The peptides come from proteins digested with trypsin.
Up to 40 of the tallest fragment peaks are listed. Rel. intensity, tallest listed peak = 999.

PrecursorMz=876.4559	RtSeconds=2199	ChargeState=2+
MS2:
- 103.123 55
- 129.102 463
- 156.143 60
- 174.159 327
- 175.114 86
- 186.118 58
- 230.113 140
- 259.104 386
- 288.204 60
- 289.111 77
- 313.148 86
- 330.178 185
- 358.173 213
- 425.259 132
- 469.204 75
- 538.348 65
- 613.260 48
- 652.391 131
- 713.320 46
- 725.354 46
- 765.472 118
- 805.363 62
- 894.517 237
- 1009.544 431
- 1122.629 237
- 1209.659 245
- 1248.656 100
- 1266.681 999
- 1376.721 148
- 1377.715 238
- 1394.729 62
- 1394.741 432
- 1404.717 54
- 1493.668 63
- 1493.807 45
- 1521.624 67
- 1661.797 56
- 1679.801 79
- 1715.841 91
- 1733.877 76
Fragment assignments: b3 at 259.104, y2 at 288.204, a4 at 330.178, b4 at 358.173, y3 at 425.259, b5-17 at 469.204, y4 at 538.348, b7-17 at 613.260, y5 at 652.391, b8-18 at 725.354, y6 at 765.472, y7 at 894.517, y8 at 1009.544, y9 at 1122.629, y10 at 1209.659, y11 at 1266.681, y12-18 at 1376.721, y12-17 at 1377.715, y12 at 1394.741, y13 at 1493.807
Ranking:
* SGNVQGSIDELNLHLR | 0.99
Modifications: none; Chemical formula: C73H122N24O26; Precursor mass error: +0.6 ppm; Precursor neutral mass: 1750.897 Da; Order not fixed by the main ion series: S1-N3, L15-R16